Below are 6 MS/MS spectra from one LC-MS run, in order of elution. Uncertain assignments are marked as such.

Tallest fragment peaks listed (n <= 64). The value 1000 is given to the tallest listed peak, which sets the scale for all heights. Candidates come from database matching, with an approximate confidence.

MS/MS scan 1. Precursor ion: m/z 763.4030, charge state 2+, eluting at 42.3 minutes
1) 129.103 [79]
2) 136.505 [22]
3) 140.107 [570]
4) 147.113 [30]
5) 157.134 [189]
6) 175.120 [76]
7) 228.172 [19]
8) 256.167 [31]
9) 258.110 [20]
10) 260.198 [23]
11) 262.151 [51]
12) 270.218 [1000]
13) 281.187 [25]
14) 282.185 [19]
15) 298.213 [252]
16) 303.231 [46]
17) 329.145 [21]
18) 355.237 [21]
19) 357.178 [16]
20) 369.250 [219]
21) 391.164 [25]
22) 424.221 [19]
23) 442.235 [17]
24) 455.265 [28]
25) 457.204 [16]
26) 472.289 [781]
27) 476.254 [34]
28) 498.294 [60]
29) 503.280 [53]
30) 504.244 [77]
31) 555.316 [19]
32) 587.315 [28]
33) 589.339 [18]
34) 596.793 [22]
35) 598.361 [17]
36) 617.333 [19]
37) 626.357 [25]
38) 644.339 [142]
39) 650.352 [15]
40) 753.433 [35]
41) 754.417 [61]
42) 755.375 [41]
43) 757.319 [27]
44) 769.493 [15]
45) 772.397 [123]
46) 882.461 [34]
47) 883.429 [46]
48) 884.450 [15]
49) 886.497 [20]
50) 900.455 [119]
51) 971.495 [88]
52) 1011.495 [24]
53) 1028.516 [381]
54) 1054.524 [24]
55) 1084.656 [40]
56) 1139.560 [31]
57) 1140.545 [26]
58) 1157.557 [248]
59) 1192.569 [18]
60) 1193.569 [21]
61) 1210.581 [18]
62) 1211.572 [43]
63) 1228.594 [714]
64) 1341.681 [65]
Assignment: K(prop)IAEGAQQGDPLSR 85%
Mods: propionylation on K1; Bonds covered: 12 of 13; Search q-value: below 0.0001; Taxon: Homo sapiens
Ions assigned:
1) 129.103 [79] = ?
2) 136.505 [22] = ?
3) 140.107 [570] = ?
4) 147.113 [30] = ?
5) 157.134 [189] = a1
6) 175.120 [76] = y1
7) 228.172 [19] = ?
8) 256.167 [31] = ?
9) 258.110 [20] = internal AEG
10) 260.198 [23] = ?
11) 262.151 [51] = y2
12) 270.218 [1000] = a2
13) 281.187 [25] = b2-NH3
14) 282.185 [19] = ?
15) 298.213 [252] = b2
16) 303.231 [46] = ?
17) 329.145 [21] = internal AEGA
18) 355.237 [21] = ?
19) 357.178 [16] = ?
20) 369.250 [219] = b3
21) 391.164 [25] = ?
22) 424.221 [19] = ?
23) 442.235 [17] = ?
24) 455.265 [28] = y4-NH3
25) 457.204 [16] = ?
26) 472.289 [781] = y4
27) 476.254 [34] = ?
28) 498.294 [60] = b4
29) 503.280 [53] = ?
30) 504.244 [77] = ?
31) 555.316 [19] = b5
32) 587.315 [28] = y5
33) 589.339 [18] = ?
34) 596.793 [22] = ?
35) 598.361 [17] = a6
36) 617.333 [19] = ?
37) 626.357 [25] = b6
38) 644.339 [142] = y6
39) 650.352 [15] = ?
40) 753.433 [35] = ?
41) 754.417 [61] = b7
42) 755.375 [41] = y7-NH3
43) 757.319 [27] = ?
44) 769.493 [15] = ?
45) 772.397 [123] = y7
46) 882.461 [34] = ?
47) 883.429 [46] = y8-NH3
48) 884.450 [15] = ?
49) 886.497 [20] = ?
50) 900.455 [119] = y8
51) 971.495 [88] = y9
52) 1011.495 [24] = y10-NH3
53) 1028.516 [381] = y10
54) 1054.524 [24] = b10
55) 1084.656 [40] = ?
56) 1139.560 [31] = ?
57) 1140.545 [26] = ?
58) 1157.557 [248] = y11
59) 1192.569 [18] = ?
60) 1193.569 [21] = ?
61) 1210.581 [18] = y12-H2O
62) 1211.572 [43] = y12-NH3
63) 1228.594 [714] = y12
64) 1341.681 [65] = y13

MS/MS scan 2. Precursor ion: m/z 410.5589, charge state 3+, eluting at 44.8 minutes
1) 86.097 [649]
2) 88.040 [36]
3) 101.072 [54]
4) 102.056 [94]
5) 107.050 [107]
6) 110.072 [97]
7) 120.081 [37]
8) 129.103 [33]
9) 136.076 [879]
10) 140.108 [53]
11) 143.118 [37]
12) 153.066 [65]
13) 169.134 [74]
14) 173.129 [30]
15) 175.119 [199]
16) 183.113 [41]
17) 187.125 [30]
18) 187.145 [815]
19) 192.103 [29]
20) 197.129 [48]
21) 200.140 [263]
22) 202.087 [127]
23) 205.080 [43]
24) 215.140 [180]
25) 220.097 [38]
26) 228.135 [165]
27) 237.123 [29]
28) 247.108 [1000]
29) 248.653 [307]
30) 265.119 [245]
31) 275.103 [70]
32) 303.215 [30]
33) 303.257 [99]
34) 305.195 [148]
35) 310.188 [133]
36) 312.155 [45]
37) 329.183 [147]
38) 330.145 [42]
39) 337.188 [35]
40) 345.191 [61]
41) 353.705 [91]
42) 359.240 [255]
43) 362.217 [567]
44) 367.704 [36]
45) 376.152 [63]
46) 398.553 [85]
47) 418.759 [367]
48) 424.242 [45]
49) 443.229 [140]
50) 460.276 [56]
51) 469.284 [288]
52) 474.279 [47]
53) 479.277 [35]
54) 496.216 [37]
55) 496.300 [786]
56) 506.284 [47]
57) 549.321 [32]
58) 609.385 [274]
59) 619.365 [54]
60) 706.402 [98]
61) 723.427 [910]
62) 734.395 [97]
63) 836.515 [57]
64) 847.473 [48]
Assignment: EYTINIHK(prop)R 90%
Mods: propionylation on K8; Bonds covered: 7 of 8; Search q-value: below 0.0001; Taxon: Homo sapiens
Ions assigned:
1) 86.097 [649] = immonium L/I
2) 88.040 [36] = ?
3) 101.072 [54] = ?
4) 102.056 [94] = a1
5) 107.050 [107] = ?
6) 110.072 [97] = immonium H
7) 120.081 [37] = ?
8) 129.103 [33] = ?
9) 136.076 [879] = immonium Y
10) 140.108 [53] = ?
11) 143.118 [37] = ?
12) 153.066 [65] = ?
13) 169.134 [74] = ?
14) 173.129 [30] = ?
15) 175.119 [199] = y1
16) 183.113 [41] = ?
17) 187.125 [30] = ?
18) 187.145 [815] = internal TI-CO
19) 192.103 [29] = ?
20) 197.129 [48] = internal TI-H2O
21) 200.140 [263] = internal IN-CO
22) 202.087 [127] = ?
23) 205.080 [43] = ?
24) 215.140 [180] = internal TI
25) 220.097 [38] = ?
26) 228.135 [165] = internal IN
27) 237.123 [29] = ?
28) 247.108 [1000] = ?
29) 248.653 [307] = y3^2+
30) 265.119 [245] = a2
31) 275.103 [70] = b2-H2O
32) 303.215 [30] = ?
33) 303.257 [99] = ?
34) 305.195 [148] = y4^2+
35) 310.188 [133] = ?
36) 312.155 [45] = ?
37) 329.183 [147] = internal TIN
38) 330.145 [42] = ?
39) 337.188 [35] = ?
40) 345.191 [61] = ?
41) 353.705 [91] = y5-NH3^2+
42) 359.240 [255] = y2
43) 362.217 [567] = y5^2+
44) 367.704 [36] = ?
45) 376.152 [63] = b3-H2O
46) 398.553 [85] = ?
47) 418.759 [367] = y6^2+
48) 424.242 [45] = ?
49) 443.229 [140] = ?
50) 460.276 [56] = y7-H2O^2+
51) 469.284 [288] = y7^2+
52) 474.279 [47] = ?
53) 479.277 [35] = y3-NH3
54) 496.216 [37] = ?
55) 496.300 [786] = y3
56) 506.284 [47] = ?
57) 549.321 [32] = ?
58) 609.385 [274] = y4
59) 619.365 [54] = ?
60) 706.402 [98] = y5-NH3
61) 723.427 [910] = y5
62) 734.395 [97] = ?
63) 836.515 [57] = y6
64) 847.473 [48] = ?

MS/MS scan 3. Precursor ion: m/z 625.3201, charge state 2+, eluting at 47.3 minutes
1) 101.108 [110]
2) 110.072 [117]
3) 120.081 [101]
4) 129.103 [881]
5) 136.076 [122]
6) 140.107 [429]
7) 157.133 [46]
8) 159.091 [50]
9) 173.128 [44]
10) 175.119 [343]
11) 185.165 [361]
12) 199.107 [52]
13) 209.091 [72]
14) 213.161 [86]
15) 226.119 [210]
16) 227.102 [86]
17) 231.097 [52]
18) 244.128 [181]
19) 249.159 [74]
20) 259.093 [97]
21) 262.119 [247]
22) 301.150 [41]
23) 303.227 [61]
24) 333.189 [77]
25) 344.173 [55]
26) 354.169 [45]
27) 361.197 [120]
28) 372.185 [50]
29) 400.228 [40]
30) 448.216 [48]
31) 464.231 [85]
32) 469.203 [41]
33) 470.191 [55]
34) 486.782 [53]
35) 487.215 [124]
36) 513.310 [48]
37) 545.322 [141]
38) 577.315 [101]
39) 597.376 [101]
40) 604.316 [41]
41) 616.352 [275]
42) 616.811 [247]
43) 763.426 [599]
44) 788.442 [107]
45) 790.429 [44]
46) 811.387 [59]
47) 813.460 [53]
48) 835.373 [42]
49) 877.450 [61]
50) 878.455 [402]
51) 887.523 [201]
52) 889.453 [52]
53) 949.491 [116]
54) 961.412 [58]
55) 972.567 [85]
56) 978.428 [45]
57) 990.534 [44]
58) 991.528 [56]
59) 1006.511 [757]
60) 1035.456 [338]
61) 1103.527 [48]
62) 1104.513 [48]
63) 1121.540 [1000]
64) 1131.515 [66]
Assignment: KDGADFAK(prop)WR 90%
Mods: propionylation on K8; Bonds covered: 9 of 9; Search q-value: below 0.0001
Ions assigned:
1) 101.108 [110] = a1
2) 110.072 [117] = ?
3) 120.081 [101] = immonium F
4) 129.103 [881] = ?
5) 136.076 [122] = ?
6) 140.107 [429] = ?
7) 157.133 [46] = ?
8) 159.091 [50] = immonium W
9) 173.128 [44] = ?
10) 175.119 [343] = y1
11) 185.165 [361] = ?
12) 199.107 [52] = ?
13) 209.091 [72] = ?
14) 213.161 [86] = ?
15) 226.119 [210] = b2-H2O
16) 227.102 [86] = b2-NH3
17) 231.097 [52] = ?
18) 244.128 [181] = b2
19) 249.159 [74] = ?
20) 259.093 [97] = ?
21) 262.119 [247] = ?
22) 301.150 [41] = b3
23) 303.227 [61] = ?
24) 333.189 [77] = ?
25) 344.173 [55] = y2-NH3
26) 354.169 [45] = ?
27) 361.197 [120] = y2
28) 372.185 [50] = b4
29) 400.228 [40] = ?
30) 448.216 [48] = ?
31) 464.231 [85] = ?
32) 469.203 [41] = b5-H2O
33) 470.191 [55] = b5-NH3
34) 486.782 [53] = ?
35) 487.215 [124] = b5
36) 513.310 [48] = ?
37) 545.322 [141] = y3
38) 577.315 [101] = ?
39) 597.376 [101] = ?
40) 604.316 [41] = ?
41) 616.352 [275] = y4
42) 616.811 [247] = precursor-NH3^2+
43) 763.426 [599] = y5
44) 788.442 [107] = ?
45) 790.429 [44] = ?
46) 811.387 [59] = ?
47) 813.460 [53] = ?
48) 835.373 [42] = ?
49) 877.450 [61] = ?
50) 878.455 [402] = y6
51) 887.523 [201] = ?
52) 889.453 [52] = b8
53) 949.491 [116] = y7
54) 961.412 [58] = ?
55) 972.567 [85] = ?
56) 978.428 [45] = ?
57) 990.534 [44] = ?
58) 991.528 [56] = ?
59) 1006.511 [757] = y8
60) 1035.456 [338] = ?
61) 1103.527 [48] = y9-H2O
62) 1104.513 [48] = y9-NH3
63) 1121.540 [1000] = y9
64) 1131.515 [66] = ?

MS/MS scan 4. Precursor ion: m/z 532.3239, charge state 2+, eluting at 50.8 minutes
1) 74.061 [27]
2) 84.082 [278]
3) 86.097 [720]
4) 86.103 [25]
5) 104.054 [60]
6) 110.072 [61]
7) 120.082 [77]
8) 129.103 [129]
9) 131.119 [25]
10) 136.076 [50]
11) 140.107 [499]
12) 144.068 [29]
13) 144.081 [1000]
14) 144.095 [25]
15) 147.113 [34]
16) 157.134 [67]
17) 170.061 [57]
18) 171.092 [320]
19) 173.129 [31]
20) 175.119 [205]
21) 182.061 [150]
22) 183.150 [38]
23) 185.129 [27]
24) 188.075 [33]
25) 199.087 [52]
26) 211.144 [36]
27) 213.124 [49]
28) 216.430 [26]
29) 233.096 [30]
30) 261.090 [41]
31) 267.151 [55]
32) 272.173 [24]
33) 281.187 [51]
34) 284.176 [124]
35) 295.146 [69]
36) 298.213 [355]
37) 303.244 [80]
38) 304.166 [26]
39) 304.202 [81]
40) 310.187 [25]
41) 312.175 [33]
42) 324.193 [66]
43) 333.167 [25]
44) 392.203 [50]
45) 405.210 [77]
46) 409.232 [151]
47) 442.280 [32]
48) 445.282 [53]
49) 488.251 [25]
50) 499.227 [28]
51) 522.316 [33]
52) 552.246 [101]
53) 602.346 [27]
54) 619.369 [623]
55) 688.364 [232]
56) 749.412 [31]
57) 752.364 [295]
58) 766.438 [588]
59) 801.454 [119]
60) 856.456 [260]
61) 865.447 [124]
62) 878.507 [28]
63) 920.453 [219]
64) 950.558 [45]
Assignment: IK(prop)FPLPHR 90%
Mods: propionylation on K2; Bonds covered: 7 of 7; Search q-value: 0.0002; Taxon: Homo sapiens
Ions assigned:
1) 74.061 [27] = ?
2) 84.082 [278] = ?
3) 86.097 [720] = immonium L/I
4) 86.103 [25] = ?
5) 104.054 [60] = ?
6) 110.072 [61] = immonium H
7) 120.082 [77] = immonium F
8) 129.103 [129] = ?
9) 131.119 [25] = ?
10) 136.076 [50] = ?
11) 140.107 [499] = ?
12) 144.068 [29] = ?
13) 144.081 [1000] = ?
14) 144.095 [25] = ?
15) 147.113 [34] = ?
16) 157.134 [67] = ?
17) 170.061 [57] = ?
18) 171.092 [320] = ?
19) 173.129 [31] = ?
20) 175.119 [205] = y1
21) 182.061 [150] = ?
22) 183.150 [38] = ?
23) 185.129 [27] = ?
24) 188.075 [33] = ?
25) 199.087 [52] = ?
26) 211.144 [36] = ?
27) 213.124 [49] = ?
28) 216.430 [26] = ?
29) 233.096 [30] = ?
30) 261.090 [41] = ?
31) 267.151 [55] = ?
32) 272.173 [24] = ?
33) 281.187 [51] = b2-NH3
34) 284.176 [124] = ?
35) 295.146 [69] = ?
36) 298.213 [355] = b2
37) 303.244 [80] = ?
38) 304.166 [26] = ?
39) 304.202 [81] = ?
40) 310.187 [25] = y5^2+
41) 312.175 [33] = y2
42) 324.193 [66] = ?
43) 333.167 [25] = ?
44) 392.203 [50] = y3-NH3
45) 405.210 [77] = ?
46) 409.232 [151] = y3
47) 442.280 [32] = ?
48) 445.282 [53] = b3
49) 488.251 [25] = ?
50) 499.227 [28] = ?
51) 522.316 [33] = y4
52) 552.246 [101] = ?
53) 602.346 [27] = y5-NH3
54) 619.369 [623] = y5
55) 688.364 [232] = ?
56) 749.412 [31] = y6-NH3
57) 752.364 [295] = ?
58) 766.438 [588] = y6
59) 801.454 [119] = ?
60) 856.456 [260] = ?
61) 865.447 [124] = ?
62) 878.507 [28] = ?
63) 920.453 [219] = ?
64) 950.558 [45] = y7

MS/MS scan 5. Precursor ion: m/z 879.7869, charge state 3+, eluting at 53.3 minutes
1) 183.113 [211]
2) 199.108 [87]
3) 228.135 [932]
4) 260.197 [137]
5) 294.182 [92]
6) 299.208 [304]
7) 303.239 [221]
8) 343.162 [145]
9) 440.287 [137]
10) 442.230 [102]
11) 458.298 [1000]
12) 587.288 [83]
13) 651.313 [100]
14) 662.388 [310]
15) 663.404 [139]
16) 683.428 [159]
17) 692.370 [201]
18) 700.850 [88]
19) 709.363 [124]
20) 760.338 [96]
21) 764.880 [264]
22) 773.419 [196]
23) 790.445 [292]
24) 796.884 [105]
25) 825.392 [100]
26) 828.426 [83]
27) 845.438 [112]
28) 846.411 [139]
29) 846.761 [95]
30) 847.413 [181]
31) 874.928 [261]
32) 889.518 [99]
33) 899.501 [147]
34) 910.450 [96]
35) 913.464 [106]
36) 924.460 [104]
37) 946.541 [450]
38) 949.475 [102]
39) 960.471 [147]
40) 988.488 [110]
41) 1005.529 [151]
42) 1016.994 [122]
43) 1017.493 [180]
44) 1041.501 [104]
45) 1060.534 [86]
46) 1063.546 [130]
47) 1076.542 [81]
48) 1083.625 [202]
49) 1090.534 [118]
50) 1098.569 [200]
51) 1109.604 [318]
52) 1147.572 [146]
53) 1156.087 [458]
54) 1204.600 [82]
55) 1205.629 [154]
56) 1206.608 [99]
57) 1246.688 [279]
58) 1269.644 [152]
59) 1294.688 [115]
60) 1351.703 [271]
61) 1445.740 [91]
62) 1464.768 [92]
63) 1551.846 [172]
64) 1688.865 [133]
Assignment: VGAVDADK(prop)HHSLGGQYGVQGFPTIK 90%
Mods: propionylation on K8; Bonds covered: 19 of 24; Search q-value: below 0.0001; Taxon: Homo sapiens
Ions assigned:
1) 183.113 [211] = ?
2) 199.108 [87] = internal PT
3) 228.135 [932] = b3
4) 260.197 [137] = y2
5) 294.182 [92] = y5-H2O^2+
6) 299.208 [304] = ?
7) 303.239 [221] = ?
8) 343.162 [145] = internal GAVD
9) 440.287 [137] = y4-H2O
10) 442.230 [102] = b5
11) 458.298 [1000] = y4
12) 587.288 [83] = b11^2+
13) 651.313 [100] = ?
14) 662.388 [310] = y6
15) 663.404 [139] = ?
16) 683.428 [159] = ?
17) 692.370 [201] = ?
18) 700.850 [88] = b14^2+
19) 709.363 [124] = ?
20) 760.338 [96] = ?
21) 764.880 [264] = b15^2+
22) 773.419 [196] = y7-NH3
23) 790.445 [292] = y7
24) 796.884 [105] = ?
25) 825.392 [100] = ?
26) 828.426 [83] = ?
27) 845.438 [112] = ?
28) 846.411 [139] = b16^2+
29) 846.761 [95] = y24^3+
30) 847.413 [181] = ?
31) 874.928 [261] = b17^2+
32) 889.518 [99] = y8
33) 899.501 [147] = ?
34) 910.450 [96] = ?
35) 913.464 [106] = y17^2+
36) 924.460 [104] = b18^2+
37) 946.541 [450] = y9
38) 949.475 [102] = b9
39) 960.471 [147] = ?
40) 988.488 [110] = b19^2+
41) 1005.529 [151] = y18^2+
42) 1016.994 [122] = b20^2+
43) 1017.493 [180] = b20^2+ isotope
44) 1041.501 [104] = ?
45) 1060.534 [86] = ?
46) 1063.546 [130] = ?
47) 1076.542 [81] = ?
48) 1083.625 [202] = ?
49) 1090.534 [118] = b21^2+
50) 1098.569 [200] = y20^2+
51) 1109.604 [318] = y10
52) 1147.572 [146] = y21-NH3^2+
53) 1156.087 [458] = y21^2+
54) 1204.600 [82] = ?
55) 1205.629 [154] = y22^2+
56) 1206.608 [99] = ?
57) 1246.688 [279] = ?
58) 1269.644 [152] = y24^2+
59) 1294.688 [115] = y12
60) 1351.703 [271] = y13
61) 1445.740 [91] = ?
62) 1464.768 [92] = y14
63) 1551.846 [172] = ?
64) 1688.865 [133] = y16

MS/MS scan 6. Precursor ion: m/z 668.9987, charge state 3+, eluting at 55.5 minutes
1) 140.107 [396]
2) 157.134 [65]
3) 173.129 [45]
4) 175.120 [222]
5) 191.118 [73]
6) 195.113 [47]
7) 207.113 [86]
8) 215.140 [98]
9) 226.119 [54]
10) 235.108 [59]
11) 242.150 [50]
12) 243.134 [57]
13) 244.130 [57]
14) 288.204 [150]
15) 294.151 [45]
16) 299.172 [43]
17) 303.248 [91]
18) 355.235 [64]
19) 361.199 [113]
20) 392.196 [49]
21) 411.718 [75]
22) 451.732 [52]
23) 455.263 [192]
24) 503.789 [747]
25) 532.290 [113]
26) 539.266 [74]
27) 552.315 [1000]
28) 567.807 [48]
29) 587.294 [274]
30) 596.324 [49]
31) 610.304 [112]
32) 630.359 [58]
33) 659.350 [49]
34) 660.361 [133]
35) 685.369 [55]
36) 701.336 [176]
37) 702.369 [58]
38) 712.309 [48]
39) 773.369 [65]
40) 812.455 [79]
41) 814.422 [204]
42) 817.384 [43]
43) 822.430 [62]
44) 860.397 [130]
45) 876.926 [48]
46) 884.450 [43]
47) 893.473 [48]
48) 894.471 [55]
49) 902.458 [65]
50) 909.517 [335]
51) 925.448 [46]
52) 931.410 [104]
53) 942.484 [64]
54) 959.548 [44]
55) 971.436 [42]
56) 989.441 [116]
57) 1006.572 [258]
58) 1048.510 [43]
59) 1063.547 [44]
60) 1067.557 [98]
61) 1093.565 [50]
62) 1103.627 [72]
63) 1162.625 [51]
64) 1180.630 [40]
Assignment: DKVSSK(prop)NSLESYAFNMK as its M+1 isotope 40%
Ions assigned:
1) 140.107 [396] = ?
2) 157.134 [65] = ?
3) 173.129 [45] = ?
4) 175.120 [222] = ?
5) 191.118 [73] = ?
6) 195.113 [47] = ?
7) 207.113 [86] = ?
8) 215.140 [98] = ?
9) 226.119 [54] = b2-H2O
10) 235.108 [59] = ?
11) 242.150 [50] = ?
12) 243.134 [57] = ?
13) 244.130 [57] = b2
14) 288.204 [150] = ?
15) 294.151 [45] = ?
16) 299.172 [43] = ?
17) 303.248 [91] = ?
18) 355.235 [64] = ?
19) 361.199 [113] = ?
20) 392.196 [49] = y3
21) 411.718 [75] = ?
22) 451.732 [52] = b8^2+
23) 455.263 [192] = ?
24) 503.789 [747] = ?
25) 532.290 [113] = ?
26) 539.266 [74] = y4
27) 552.315 [1000] = ?
28) 567.807 [48] = ?
29) 587.294 [274] = ?
30) 596.324 [49] = ?
31) 610.304 [112] = y5
32) 630.359 [58] = ?
33) 659.350 [49] = ?
34) 660.361 [133] = ?
35) 685.369 [55] = ?
36) 701.336 [176] = ?
37) 702.369 [58] = ?
38) 712.309 [48] = ?
39) 773.369 [65] = y6
40) 812.455 [79] = ?
41) 814.422 [204] = ?
42) 817.384 [43] = ?
43) 822.430 [62] = ?
44) 860.397 [130] = y7
45) 876.926 [48] = ?
46) 884.450 [43] = b8-H2O
47) 893.473 [48] = ?
48) 894.471 [55] = ?
49) 902.458 [65] = b8
50) 909.517 [335] = ?
51) 925.448 [46] = ?
52) 931.410 [104] = ?
53) 942.484 [64] = ?
54) 959.548 [44] = ?
55) 971.436 [42] = y8-H2O
56) 989.441 [116] = y8
57) 1006.572 [258] = ?
58) 1048.510 [43] = ?
59) 1063.547 [44] = ?
60) 1067.557 [98] = ?
61) 1093.565 [50] = ?
62) 1103.627 [72] = ?
63) 1162.625 [51] = ?
64) 1180.630 [40] = ?

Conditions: The sample is from Homo sapiens. Sample details: strain: U2OS; material: cells (histone gel bands from total extract). Digestion enzyme: trypsin. Acquisition: HCD on Q Exactive HF.